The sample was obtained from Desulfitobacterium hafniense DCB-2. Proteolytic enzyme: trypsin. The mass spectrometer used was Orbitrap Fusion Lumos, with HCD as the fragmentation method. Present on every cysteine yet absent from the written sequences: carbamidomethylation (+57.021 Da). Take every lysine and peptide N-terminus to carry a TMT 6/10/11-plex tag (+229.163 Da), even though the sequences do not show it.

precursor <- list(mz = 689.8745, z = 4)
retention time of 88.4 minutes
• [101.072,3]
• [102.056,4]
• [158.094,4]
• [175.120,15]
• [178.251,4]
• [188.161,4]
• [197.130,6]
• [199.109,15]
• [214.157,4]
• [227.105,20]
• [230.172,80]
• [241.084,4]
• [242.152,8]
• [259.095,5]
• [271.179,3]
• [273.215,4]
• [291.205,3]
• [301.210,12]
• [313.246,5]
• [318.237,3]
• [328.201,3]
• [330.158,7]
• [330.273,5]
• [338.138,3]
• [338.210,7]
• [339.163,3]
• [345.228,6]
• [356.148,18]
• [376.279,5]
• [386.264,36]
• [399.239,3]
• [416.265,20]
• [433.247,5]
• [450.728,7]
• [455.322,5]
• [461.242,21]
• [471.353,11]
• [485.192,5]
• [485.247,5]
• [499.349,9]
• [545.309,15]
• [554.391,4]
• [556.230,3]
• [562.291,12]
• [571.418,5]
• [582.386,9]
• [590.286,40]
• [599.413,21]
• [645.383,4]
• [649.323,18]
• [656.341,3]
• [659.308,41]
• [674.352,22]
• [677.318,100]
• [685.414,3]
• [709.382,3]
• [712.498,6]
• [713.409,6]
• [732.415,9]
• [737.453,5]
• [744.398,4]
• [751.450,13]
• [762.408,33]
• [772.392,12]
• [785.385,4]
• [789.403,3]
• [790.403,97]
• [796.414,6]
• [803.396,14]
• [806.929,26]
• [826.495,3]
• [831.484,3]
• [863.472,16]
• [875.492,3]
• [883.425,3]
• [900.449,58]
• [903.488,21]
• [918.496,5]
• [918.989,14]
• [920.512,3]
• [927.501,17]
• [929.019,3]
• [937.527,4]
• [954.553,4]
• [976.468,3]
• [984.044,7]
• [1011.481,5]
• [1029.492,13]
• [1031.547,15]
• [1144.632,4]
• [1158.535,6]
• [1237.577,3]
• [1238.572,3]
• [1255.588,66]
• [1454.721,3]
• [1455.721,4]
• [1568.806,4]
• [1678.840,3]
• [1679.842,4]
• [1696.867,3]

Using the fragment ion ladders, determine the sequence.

Precursor m/z = 689.8745, charge = 4+, neutral mass = 2755.469 Da.

y series | from C-terminus | start H2O + H+ (19.018):
y1 175.120: +156.102 = R
y3 345.228: +170.108 = maybe A + V, or G + L/I; order not shown
y4 416.265: +71.037 = A
y5 545.309: +129.044 = E
y6 674.352: +129.043 = E
y7 803.396: +129.044 = E
y8 900.449: +97.053 = P
y9 1029.492: +129.043 = E
y10 1158.535: +129.043 = E
y11 1255.588: +97.053 = P
Step from the final y ion to the whole peptide (MH+): 1500.89 = an unassigned stretch

b series, N-terminal residue first, counted from a proton (1.007):
b1 301.210: +300.203 = A with the terminal +229.16
b2 461.242: +160.032 = C(+57.02)
b3 590.286: +129.044 = E
b4 677.318: +87.032 = S
b5 790.403: +113.085 = L/I
b6 903.488: +113.085 = L/I
b7 1031.547: +128.059 = Q
b8 1144.632: +113.085 = L/I

The complement of y 1255.588 lies 357.26 from b 1144.632: K(+229.16)

Sequence with mass gaps: ACESLLQLKPEEPEEEA[170.108]R. Any L could be I.

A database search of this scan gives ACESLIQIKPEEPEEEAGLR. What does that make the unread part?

GL accounts for the 170.108 gap (calc. 170.106).
Whole peptide: calculated 2755.447 Da, measured 2755.469.

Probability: 0.99
Labelled peaks: 101.072 -> imm(Q); 102.056 -> imm(E); 158.094 -> y1-NH3; 175.120 -> y1; 199.109 -> int PE-CO; 214.157 -> int IQ-CO; 227.105 -> int PE; 230.172 -> whole tag; 241.084 -> int EE-H2O; 242.152 -> int IQ; 259.095 -> int EE; 271.179 -> y2-NH3; 273.215 -> a1; 301.210 -> b1; 328.201 -> y3-NH3; 338.138 -> int PEE-H2O; 345.228 -> y3; 356.148 -> int PEE; 399.239 -> y4-NH3; 416.265 -> y4; 433.247 -> a2; 450.728 -> y8^2; 455.322 -> int KP; 461.242 -> b2; 471.353 -> int IK; 485.192 -> int EEPE; 545.309 -> y5; 556.230 -> int PEEEA; 562.291 -> a3; 590.286 -> b3; 599.413 -> int QIK; 649.323 -> a4; 656.341 -> y6-H2O; 659.308 -> b4-H2O; 674.352 -> y6; 677.318 -> b4; 712.498 -> int IQIK; 713.409 -> int KPEE; 751.450 -> b9^2; 762.408 -> a5; 772.392 -> b5-H2O; 785.385 -> y7-H2O; 790.403 -> b5; 803.396 -> y7; 806.929 -> y12^2; 863.472 -> y13^2; 875.492 -> a6; 883.425 -> y8-NH3; 900.449 -> y8; 903.488 -> b6; 918.496 -> y14-H2O^2; 918.989 -> y14-NH3^2; 920.512 -> b12-NH3^2; 927.501 -> y14^2; 929.019 -> b12^2; 984.044 -> y15^2; 1011.481 -> y9-H2O; 1029.492 -> y9; 1031.547 -> b7; 1144.632 -> b8; 1158.535 -> y10; 1237.577 -> y11-H2O; 1238.572 -> y11-NH3; 1255.588 -> y11